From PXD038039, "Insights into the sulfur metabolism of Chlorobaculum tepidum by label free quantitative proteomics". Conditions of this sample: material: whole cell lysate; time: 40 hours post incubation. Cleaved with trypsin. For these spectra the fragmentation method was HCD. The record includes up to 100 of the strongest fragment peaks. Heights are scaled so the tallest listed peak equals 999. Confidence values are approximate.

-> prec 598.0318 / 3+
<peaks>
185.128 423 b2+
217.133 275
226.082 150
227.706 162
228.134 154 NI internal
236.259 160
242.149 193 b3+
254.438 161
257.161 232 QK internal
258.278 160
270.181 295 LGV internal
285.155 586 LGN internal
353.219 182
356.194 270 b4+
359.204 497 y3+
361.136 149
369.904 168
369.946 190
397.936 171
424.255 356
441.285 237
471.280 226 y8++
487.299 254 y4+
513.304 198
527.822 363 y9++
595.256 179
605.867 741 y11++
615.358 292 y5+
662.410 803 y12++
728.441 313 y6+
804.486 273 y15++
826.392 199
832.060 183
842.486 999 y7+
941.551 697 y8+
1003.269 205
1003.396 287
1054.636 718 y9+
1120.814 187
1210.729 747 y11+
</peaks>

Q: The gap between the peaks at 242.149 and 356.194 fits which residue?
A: Gap: 114.045 | Match: asparagine (N) | Residue mass: 114.043

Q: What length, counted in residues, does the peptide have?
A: It has 17 residues.

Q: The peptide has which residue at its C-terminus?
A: Arginine (R).

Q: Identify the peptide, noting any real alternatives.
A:
#1 ALGNILGVLVNLQKPSR (very high)